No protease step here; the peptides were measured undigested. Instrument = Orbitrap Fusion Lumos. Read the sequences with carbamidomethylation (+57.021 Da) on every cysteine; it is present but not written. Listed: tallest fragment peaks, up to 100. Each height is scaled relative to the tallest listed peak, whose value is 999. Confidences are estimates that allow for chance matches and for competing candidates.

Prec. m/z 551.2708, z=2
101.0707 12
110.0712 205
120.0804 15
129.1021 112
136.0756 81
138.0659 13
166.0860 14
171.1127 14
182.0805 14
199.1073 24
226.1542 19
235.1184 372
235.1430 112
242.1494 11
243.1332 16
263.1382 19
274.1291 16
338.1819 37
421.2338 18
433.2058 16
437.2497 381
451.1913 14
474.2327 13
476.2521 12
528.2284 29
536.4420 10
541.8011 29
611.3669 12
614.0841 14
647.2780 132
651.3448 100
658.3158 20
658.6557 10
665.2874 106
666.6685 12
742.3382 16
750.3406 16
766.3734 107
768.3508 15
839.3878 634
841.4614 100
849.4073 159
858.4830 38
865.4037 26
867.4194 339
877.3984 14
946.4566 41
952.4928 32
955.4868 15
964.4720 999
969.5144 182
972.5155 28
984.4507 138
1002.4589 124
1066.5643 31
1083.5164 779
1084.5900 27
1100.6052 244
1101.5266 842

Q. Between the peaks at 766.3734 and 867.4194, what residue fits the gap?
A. The gap equals 101.0460 and corresponds to threonine (T), which has a residue mass of 101.0477.

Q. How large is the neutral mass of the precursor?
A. First m/z − 1.00728, then × 2: 1100.527 Da.

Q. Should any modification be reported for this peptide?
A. The answer is no.

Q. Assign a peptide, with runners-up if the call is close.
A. HPTDVDYRV (99%)

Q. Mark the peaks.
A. {"Imm-H": 110.0712, "Imm-Y": 136.0756, "int PT-CO": 171.1127, "int PT": 199.1073, "b(2)": 235.1184, "y(3)": 437.2497, "b(4)": 451.1913, "int PTDVD": 528.2284, "b(6)-H2O": 647.2780, "y(5)": 651.3448, "b(6)": 665.2874, "y(6)": 766.3734, "y(7)-H2O": 849.4073, "y(7)": 867.4194, "y(8)-H2O": 946.4566, "y(8)": 964.4720, "b(8)": 984.4507, "prec": 1101.5266}

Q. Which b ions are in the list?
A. b2, b4, b6 and b8.

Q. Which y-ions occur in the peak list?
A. y3, y5, y6, y7 and y8.